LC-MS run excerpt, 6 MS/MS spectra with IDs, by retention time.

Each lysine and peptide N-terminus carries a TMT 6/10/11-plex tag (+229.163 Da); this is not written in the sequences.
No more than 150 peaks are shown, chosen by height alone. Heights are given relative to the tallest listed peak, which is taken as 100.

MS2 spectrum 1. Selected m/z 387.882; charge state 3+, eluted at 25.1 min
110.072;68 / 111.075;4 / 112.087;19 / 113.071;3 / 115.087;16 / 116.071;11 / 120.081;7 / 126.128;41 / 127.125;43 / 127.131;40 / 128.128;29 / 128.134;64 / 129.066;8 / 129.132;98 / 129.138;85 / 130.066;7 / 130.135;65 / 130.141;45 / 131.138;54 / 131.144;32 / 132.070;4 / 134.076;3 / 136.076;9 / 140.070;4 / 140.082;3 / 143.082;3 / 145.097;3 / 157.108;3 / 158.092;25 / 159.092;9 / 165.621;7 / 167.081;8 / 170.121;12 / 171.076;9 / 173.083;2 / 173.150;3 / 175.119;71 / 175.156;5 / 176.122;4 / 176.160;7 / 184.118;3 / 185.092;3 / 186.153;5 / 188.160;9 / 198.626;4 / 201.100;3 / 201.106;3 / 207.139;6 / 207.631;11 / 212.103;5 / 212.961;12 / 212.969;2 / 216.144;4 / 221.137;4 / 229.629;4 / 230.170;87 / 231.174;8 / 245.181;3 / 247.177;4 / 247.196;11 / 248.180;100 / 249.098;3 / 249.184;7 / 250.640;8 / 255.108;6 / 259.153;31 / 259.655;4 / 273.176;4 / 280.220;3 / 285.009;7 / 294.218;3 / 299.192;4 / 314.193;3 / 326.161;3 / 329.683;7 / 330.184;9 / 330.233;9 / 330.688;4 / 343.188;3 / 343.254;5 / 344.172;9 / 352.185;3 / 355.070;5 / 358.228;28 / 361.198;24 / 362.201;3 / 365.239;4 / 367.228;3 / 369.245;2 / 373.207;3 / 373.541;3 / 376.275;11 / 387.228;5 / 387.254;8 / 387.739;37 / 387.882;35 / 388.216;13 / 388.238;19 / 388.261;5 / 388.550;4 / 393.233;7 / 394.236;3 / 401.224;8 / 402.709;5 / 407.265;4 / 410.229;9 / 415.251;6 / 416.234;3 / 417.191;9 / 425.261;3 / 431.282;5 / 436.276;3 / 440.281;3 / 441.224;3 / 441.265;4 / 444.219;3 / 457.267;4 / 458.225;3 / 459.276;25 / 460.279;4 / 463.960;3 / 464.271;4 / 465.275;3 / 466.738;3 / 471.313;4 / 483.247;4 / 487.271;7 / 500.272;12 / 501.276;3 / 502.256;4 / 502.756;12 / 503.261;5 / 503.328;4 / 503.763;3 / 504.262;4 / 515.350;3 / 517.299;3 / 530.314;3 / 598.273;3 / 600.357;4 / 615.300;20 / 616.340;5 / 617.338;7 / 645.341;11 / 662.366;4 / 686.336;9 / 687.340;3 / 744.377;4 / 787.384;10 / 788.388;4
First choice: QTADRWR
Chance of being right: 0.99
Other candidates: -
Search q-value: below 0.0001
Measured neutral mass: 1160.624 Da
Residues the ladder does not order: none
Fragment annotation: 112.087 immonium R-NH3, 126.128 reporter ion, 127.125 reporter ion, 127.131 reporter ion, 128.128 reporter ion, 128.134 reporter ion, 129.132 reporter ion, 129.138 reporter ion, 130.135 reporter ion, 130.141 reporter ion, 131.138 reporter ion, 131.144 reporter ion, 157.108 y1-H2O, 158.092 y1-NH3, 159.092 immonium W, 175.119 y1, 176.122 y1 isotope, 230.170 intact tag, 231.174 intact tag isotope, 250.640 y3-NH3++, 259.153 y3++, 259.655 y3++ isotope, 330.233 a1, 343.188 y2-H2O, 344.172 y2-NH3, 352.185 y5++, 358.228 b1, 361.198 y2, 362.201 y2 isotope, 387.882 parent+++, 388.216 parent+++ isotope, 388.550 parent+++ 2nd isotope, 401.224 b5++, 402.709 y6++, 431.282 a2, 441.265 b2-H2O, 444.219 int TADR, 459.276 b2, 460.279 b2 isotope, 500.272 y3-NH3, 501.276 y3-NH3 isotope, 517.299 y3, 530.314 b3, 615.300 y4-NH3, 645.341 b4, 686.336 y5-NH3, 687.340 y5-NH3 isotope, 787.384 y6-NH3, 788.388 y6-NH3 isotope

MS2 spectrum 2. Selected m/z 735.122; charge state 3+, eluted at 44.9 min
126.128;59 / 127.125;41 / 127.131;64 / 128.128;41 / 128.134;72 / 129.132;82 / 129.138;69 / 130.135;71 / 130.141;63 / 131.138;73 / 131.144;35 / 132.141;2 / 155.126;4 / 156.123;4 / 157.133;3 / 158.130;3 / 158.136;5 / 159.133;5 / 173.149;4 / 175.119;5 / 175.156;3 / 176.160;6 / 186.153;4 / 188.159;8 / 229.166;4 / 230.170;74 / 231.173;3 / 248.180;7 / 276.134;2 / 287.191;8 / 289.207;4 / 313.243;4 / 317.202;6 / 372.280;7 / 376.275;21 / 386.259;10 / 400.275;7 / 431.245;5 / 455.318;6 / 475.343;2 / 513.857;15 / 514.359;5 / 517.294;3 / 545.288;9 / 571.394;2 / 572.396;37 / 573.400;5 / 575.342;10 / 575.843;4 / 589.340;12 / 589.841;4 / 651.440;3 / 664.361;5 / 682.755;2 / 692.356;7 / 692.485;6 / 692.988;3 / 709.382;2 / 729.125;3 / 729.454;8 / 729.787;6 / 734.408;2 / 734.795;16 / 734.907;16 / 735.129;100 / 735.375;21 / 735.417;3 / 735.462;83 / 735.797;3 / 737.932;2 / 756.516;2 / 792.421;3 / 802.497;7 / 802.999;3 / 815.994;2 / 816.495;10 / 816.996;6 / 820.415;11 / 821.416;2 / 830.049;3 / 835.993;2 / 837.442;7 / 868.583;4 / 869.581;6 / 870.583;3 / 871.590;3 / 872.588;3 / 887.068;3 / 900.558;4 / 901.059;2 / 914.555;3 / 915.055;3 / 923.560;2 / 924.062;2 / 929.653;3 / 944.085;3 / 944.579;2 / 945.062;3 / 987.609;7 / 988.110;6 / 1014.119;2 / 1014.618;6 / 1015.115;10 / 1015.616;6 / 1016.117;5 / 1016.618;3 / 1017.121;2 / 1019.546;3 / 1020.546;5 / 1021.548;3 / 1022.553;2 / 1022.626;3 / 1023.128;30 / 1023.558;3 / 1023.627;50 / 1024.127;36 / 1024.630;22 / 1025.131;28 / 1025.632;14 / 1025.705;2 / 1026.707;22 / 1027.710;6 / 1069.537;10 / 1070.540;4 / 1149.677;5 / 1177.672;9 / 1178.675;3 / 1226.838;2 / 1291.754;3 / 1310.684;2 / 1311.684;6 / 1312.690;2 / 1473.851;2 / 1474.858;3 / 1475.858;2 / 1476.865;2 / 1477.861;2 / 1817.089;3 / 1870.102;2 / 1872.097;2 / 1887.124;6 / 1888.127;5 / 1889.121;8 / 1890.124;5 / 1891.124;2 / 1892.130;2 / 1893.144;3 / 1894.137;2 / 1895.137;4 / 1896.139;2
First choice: SNNFQKPKPVK
Chance of being right: 0.99
Other candidates: -
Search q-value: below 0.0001
Measured neutral mass: 2202.344 Da
Residues the ladder does not order: none
Fragment annotation: 126.128 reporter ion, 127.125 reporter ion, 127.131 reporter ion, 128.128 reporter ion, 128.134 reporter ion, 129.132 reporter ion, 129.138 reporter ion, 130.135 reporter ion, 130.141 reporter ion, 131.138 reporter ion, 131.144 reporter ion, 132.141 reporter ion isotope, 230.170 intact tag, 231.173 intact tag isotope, 289.207 a1, 317.202 b1, 376.275 y1, 431.245 b2, 475.343 y2, 513.857 y5++, 514.359 y5++ isotope, 517.294 a3, 545.288 b3, 572.396 y3, 573.400 y3 isotope, 589.340 b6++, 589.841 b6++ isotope, 651.440 int PKPV, 664.361 a4, 692.356 b4, 692.485 y6++, 692.988 y6++ isotope, 729.125 parent-H2O+++, 729.454 parent-NH3+++, 729.787 parent-NH3+++ isotope, 735.129 parent+++, 735.462 parent+++ isotope, 735.797 parent+++ 2nd isotope, 756.516 y7++, 792.421 a5, 816.495 b8++, 816.996 b8++ isotope, 820.415 b5, 821.416 b5 isotope, 830.049 y8++, 887.068 y9++, 914.555 b10++, 915.055 b10++ isotope, 929.653 y4, 944.085 y10++, 944.579 y10++ isotope, 1026.707 y5, 1027.710 y5 isotope, 1149.677 a6, 1177.672 b6, 1178.675 b6 isotope

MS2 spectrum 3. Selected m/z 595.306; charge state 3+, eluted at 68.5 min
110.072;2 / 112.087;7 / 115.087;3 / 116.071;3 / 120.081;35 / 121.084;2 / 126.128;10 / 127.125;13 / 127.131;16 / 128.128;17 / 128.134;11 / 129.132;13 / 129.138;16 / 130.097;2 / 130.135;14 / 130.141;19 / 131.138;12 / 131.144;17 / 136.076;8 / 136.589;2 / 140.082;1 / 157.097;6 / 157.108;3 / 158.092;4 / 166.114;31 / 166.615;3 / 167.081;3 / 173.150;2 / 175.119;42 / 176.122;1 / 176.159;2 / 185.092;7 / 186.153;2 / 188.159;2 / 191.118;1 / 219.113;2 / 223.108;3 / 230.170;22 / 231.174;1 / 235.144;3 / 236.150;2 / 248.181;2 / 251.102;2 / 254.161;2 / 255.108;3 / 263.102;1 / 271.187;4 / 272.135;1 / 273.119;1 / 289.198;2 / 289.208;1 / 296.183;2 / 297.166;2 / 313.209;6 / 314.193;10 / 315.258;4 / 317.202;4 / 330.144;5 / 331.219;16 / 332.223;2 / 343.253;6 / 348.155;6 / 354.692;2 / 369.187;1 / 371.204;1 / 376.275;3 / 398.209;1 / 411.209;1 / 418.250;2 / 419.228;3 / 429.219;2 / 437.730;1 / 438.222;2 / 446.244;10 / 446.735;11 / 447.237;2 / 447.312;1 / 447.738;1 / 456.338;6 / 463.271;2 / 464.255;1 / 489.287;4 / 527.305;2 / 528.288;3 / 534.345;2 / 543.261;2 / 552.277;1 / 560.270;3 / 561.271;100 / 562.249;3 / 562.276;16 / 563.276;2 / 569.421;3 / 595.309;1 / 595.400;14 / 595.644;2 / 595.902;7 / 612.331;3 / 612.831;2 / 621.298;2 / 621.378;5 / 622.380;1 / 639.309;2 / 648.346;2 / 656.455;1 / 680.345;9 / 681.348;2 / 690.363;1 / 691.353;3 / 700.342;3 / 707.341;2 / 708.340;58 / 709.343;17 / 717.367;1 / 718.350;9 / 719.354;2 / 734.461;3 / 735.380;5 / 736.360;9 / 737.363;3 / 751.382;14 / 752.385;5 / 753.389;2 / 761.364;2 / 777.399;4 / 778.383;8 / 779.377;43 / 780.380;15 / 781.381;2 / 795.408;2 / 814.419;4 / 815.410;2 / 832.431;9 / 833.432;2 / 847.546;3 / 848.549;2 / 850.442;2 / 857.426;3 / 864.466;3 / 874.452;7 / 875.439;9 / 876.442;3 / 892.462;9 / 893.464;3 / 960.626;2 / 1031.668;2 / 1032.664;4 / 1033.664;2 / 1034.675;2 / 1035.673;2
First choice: SEDFALPSYVDRR
Chance of being right: 0.99
Other candidates: -
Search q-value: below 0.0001
Measured neutral mass: 1782.896 Da
Residues the ladder does not order: Y9-D11
Fragment annotation: 112.087 immonium R-NH3, 120.081 immonium F, 121.084 immonium F isotope, 126.128 reporter ion, 127.125 reporter ion, 127.131 reporter ion, 128.128 reporter ion, 128.134 reporter ion, 129.132 reporter ion, 129.138 reporter ion, 130.135 reporter ion, 130.141 reporter ion, 131.138 reporter ion, 131.144 reporter ion, 136.076 immonium Y, 157.097 int PS-CO, 157.108 y1-H2O, 158.092 y1-NH3, 166.114 y2++, 166.615 y2++ isotope, 167.081 int PS-H2O, 175.119 y1, 176.122 y1 isotope, 185.092 int PS, 191.118 int FA-CO, 219.113 int FA, 223.108 int SY-CO, 230.170 intact tag, 231.174 intact tag isotope, 251.102 int SY, 263.102 int DF, 272.135 int DR, 289.208 a1, 313.209 y2-H2O, 314.193 y2-NH3, 317.202 b1, 330.144 int PSY-H2O, 331.219 y2, 332.223 y2 isotope, 348.155 int PSY, 354.692 y5++, 371.204 int VDR, 398.209 y6++, 418.250 a2, 429.219 y3-NH3, 437.730 y7-H2O++, 438.222 y7-NH3++, 446.244 b2, 446.735 y7++, 447.237 y7++ isotope, 447.738 y7++ 2nd isotope, 527.305 y4-H2O, 528.288 y4-NH3, 543.261 b3-H2O, 561.271 b3, 562.249 int PSYVD, 562.276 b3 isotope, 563.276 b3 2nd isotope, 595.309 parent+++, 595.644 parent+++ isotope, 612.331 y10++, 612.831 y10++ isotope, 680.345 a4, 681.348 a4 isotope, 690.363 y5-H2O, 691.353 y5-NH3, 708.340 b4, 709.343 b4 isotope, 718.350 int PSYVDR, 719.354 int PSYVDR isotope, 751.382 a5, 752.385 a5 isotope, 753.389 a5 2nd isotope, 761.364 b5-H2O, 777.399 y6-H2O, 778.383 y6-NH3, 779.377 b5, 780.380 b5 isotope, 781.381 b5 2nd isotope, 795.408 y6, 864.466 a6, 874.452 b6-H2O, 875.439 y7-NH3, 876.442 y7-NH3 isotope, 892.462 b6, 893.464 b6 isotope
Probable co-eluting peptide: ILLSSAK, charge 2, m/z 595.39; its peaks: 376.275 y1, 447.312 y2, 456.338 b2, 534.345 y3, 569.421 b3, 621.378 y4, 656.455 b4, 734.461 y5, 847.546 y6

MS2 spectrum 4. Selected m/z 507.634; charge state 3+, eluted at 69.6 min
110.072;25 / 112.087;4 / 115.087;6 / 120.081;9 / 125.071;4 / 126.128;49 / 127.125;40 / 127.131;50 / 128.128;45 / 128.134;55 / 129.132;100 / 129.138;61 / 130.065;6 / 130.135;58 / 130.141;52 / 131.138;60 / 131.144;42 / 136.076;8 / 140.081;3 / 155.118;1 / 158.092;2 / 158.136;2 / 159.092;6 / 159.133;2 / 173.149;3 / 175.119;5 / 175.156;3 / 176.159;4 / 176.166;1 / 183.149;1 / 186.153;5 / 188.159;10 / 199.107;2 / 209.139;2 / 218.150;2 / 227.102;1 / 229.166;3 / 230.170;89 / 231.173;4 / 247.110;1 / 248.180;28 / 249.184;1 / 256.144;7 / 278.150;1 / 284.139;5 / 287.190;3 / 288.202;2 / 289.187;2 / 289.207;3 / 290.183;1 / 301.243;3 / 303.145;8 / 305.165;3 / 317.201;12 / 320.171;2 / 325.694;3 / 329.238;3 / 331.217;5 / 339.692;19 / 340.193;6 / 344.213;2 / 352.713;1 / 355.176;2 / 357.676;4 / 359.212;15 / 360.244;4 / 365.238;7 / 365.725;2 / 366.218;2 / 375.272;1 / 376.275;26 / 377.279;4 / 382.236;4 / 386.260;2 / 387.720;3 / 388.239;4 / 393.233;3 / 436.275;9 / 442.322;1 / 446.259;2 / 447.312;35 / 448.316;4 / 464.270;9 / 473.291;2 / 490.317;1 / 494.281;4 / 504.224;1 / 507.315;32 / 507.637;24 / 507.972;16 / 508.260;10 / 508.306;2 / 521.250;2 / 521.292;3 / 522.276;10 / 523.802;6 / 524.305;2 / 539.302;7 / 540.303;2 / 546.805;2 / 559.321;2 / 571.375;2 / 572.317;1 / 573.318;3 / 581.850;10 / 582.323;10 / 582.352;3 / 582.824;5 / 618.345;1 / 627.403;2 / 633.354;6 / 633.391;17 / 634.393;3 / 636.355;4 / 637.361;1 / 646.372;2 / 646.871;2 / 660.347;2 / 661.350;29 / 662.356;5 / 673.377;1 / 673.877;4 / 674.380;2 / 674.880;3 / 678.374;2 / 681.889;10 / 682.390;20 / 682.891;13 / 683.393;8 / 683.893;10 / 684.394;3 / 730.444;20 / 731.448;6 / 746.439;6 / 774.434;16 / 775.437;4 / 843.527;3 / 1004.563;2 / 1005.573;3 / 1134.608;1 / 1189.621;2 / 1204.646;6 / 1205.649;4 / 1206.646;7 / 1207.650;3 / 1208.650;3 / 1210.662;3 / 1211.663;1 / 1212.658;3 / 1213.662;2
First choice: EYRLPWAK
Chance of being right: 0.99
Other candidates: -
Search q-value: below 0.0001
Measured neutral mass: 1519.880 Da
Residues the ladder does not order: none
Fragment annotation: 112.087 immonium R-NH3, 126.128 reporter ion, 127.125 reporter ion, 127.131 reporter ion, 128.128 reporter ion, 128.134 reporter ion, 129.132 reporter ion, 129.138 reporter ion, 130.135 reporter ion, 130.141 reporter ion, 131.138 reporter ion, 131.144 reporter ion, 136.076 immonium Y, 159.092 immonium W, 230.170 intact tag, 231.173 intact tag isotope, 317.201 y3++, 331.217 a1, 339.692 b3++, 340.193 b3++ isotope, 355.176 int PWA, 359.212 b1, 365.725 y4++, 376.275 y1, 377.279 y1 isotope, 387.720 b4-NH3++, 447.312 y2, 448.316 y2 isotope, 494.281 a2, 507.637 parent+++, 507.972 parent+++ isotope, 508.306 parent+++ 2nd isotope, 522.276 b2, 573.318 b7++, 581.850 y7++, 582.352 y7++ isotope, 633.391 y3, 634.393 y3 isotope, 661.350 b3-NH3, 662.356 b3-NH3 isotope, 678.374 b3, 730.444 y4, 731.448 y4 isotope, 774.434 b4-NH3, 775.437 b4-NH3 isotope, 843.527 y5

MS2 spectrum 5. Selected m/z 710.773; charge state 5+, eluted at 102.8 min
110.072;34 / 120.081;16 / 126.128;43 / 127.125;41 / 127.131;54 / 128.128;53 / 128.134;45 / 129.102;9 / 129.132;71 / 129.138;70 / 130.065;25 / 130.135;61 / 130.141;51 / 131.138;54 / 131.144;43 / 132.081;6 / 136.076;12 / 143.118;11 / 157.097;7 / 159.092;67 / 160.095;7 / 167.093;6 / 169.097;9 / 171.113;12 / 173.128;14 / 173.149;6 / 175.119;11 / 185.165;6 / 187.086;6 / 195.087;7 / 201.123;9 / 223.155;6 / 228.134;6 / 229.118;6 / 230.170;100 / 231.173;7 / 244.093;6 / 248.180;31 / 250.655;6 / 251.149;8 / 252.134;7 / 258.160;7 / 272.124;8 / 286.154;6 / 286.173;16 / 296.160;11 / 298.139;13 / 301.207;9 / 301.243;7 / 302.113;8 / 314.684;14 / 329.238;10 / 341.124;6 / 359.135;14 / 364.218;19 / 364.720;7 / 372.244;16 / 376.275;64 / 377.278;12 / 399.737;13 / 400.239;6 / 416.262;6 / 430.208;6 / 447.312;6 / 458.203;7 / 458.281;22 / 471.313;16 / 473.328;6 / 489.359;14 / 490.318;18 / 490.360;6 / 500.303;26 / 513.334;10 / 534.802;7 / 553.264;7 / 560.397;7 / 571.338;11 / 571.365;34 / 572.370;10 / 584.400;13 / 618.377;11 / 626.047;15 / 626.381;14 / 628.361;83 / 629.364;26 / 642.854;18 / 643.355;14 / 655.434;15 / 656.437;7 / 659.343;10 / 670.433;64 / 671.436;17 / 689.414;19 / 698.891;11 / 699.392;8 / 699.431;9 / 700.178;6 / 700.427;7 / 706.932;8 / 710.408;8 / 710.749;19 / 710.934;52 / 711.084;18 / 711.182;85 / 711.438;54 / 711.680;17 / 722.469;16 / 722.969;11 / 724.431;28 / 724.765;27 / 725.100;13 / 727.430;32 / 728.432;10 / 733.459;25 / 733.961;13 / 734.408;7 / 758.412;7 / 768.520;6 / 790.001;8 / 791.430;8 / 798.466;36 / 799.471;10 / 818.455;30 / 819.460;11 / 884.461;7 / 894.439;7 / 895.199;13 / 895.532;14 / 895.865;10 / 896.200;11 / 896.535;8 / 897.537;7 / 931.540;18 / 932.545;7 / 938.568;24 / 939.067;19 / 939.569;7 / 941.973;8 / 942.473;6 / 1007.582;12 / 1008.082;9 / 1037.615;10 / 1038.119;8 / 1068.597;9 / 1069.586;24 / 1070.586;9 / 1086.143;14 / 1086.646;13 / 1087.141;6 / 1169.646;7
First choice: AAQAGVAVGDWVLSIDGENAGGLTHIEAQNK
Chance of being right: 0.99
Other candidates: -
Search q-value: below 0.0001
Measured neutral mass: 3548.829 Da
Residues the ladder does not order: V8-D10, W11-I15, G17-E18, G21-L23
Fragment annotation: 110.072 immonium H, 126.128 reporter ion, 127.125 reporter ion, 127.131 reporter ion, 128.128 reporter ion, 128.134 reporter ion, 129.132 reporter ion, 129.138 reporter ion, 130.135 reporter ion, 130.141 reporter ion, 131.138 reporter ion, 131.144 reporter ion, 159.092 immonium W, 160.095 immonium W isotope, 228.134 int AGV, 230.170 intact tag, 231.173 intact tag isotope, 272.124 int VGD, 301.207 b1, 359.135 int GDW, 372.244 b2, 376.275 y1, 377.278 y1 isotope, 458.203 int VGDW, 490.318 y2, 500.303 b3, 534.802 y7++, 571.338 b4, 618.377 y3, 628.361 b5, 629.364 b5 isotope, 689.414 y4, 698.891 y11++, 699.392 y11++ isotope, 699.431 a6, 727.430 b6, 728.432 b6 isotope, 734.408 y12++, 791.430 y13++, 798.466 b7, 799.471 b7 isotope, 818.455 y5, 819.460 y5 isotope, 884.461 y15++, 931.540 y6, 932.545 y6 isotope, 941.973 y16++, 942.473 y16++ isotope, 1068.597 y7, 1069.586 b10, 1070.586 b10 isotope, 1169.646 y8

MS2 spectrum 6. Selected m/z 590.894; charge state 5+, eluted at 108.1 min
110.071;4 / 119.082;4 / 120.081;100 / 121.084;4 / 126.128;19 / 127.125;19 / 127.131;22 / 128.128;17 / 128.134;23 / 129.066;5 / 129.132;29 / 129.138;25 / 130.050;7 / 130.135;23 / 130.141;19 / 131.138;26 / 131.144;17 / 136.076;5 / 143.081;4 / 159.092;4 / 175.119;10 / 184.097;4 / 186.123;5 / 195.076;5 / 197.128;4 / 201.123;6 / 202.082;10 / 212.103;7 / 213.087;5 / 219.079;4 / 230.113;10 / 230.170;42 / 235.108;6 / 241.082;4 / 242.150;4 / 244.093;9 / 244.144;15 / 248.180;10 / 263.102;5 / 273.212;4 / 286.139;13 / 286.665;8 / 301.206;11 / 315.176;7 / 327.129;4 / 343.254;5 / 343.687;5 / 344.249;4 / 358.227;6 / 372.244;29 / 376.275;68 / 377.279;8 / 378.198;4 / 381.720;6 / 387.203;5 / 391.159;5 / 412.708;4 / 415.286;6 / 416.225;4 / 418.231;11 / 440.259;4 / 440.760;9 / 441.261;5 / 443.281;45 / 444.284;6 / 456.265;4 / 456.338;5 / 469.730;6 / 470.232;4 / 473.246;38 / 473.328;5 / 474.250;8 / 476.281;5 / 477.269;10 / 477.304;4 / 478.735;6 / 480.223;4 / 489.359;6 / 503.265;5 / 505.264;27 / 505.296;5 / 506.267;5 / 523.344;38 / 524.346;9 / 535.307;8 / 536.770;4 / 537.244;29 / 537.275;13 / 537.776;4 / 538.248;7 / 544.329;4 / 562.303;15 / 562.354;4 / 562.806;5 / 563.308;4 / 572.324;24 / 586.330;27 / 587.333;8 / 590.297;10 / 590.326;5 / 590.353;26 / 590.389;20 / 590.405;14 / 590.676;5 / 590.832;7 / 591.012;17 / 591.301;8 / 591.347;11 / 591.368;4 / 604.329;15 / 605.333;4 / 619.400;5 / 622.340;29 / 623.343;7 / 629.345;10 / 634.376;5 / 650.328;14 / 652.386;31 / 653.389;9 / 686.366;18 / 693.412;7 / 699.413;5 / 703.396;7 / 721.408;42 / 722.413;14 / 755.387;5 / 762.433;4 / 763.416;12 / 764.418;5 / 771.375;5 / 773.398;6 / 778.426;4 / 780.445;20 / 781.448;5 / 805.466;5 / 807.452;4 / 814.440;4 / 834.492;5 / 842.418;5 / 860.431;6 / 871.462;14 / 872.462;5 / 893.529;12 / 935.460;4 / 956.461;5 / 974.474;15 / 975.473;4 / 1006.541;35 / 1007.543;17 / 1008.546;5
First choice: AAAEGGSSNVFSMFDQTQIQEFK
Chance of being right: 0.99
Other candidates: -
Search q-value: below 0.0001
Measured neutral mass: 2949.434 Da
Residues the ladder does not order: V10-Q18
Fragment annotation: 120.081 immonium F, 121.084 immonium F isotope, 126.128 reporter ion, 127.125 reporter ion, 127.131 reporter ion, 128.128 reporter ion, 128.134 reporter ion, 129.132 reporter ion, 129.138 reporter ion, 130.135 reporter ion, 130.141 reporter ion, 131.138 reporter ion, 131.144 reporter ion, 143.081 int AA, 202.082 int SN, 212.103 int QT-H2O, 219.079 int SM, 230.113 int QT, 230.170 intact tag, 235.108 int FS, 242.150 int QI, 244.093 int DQ, 263.102 int FD, 273.212 a1, 301.206 b1, 344.249 a2, 372.244 b2, 376.275 y1, 377.279 y1 isotope, 381.720 y4-H2O++, 391.159 int FDQ, 415.286 a3, 443.281 b3, 444.284 b3 isotope, 523.344 y2, 524.346 y2 isotope, 544.329 a4, 572.324 b4, 629.345 b5, 634.376 y3-H2O, 652.386 y3, 653.389 y3 isotope, 686.366 b6, 755.387 b7-H2O, 762.433 y4-H2O, 763.416 y4-NH3, 764.418 y4-NH3 isotope, 773.398 b7, 780.445 y4, 781.448 y4 isotope, 842.418 b8-H2O, 860.431 b8, 893.529 y5, 956.461 b9-H2O, 974.474 b9, 975.473 b9 isotope

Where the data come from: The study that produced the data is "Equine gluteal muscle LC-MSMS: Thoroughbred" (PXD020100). Source species: Equus caballus. Snap-frozen gluteus medius lysed in RIPA with protease inhibitors, FASP trypsin digestion, TMT11 labelling, fractionation, 125 min PepMap RSLC nanoLC, Q Exactive HF-X, top-20 HCD (120k MS1, 45k MS2). Recorded for this sample: strain: Thoroughbred; material: gluteus medius muscle; mixed groups: 5 RER-susceptible and 5 control horses in one TMT11 multiplex. Proteins were subjected to digestion with trypsin.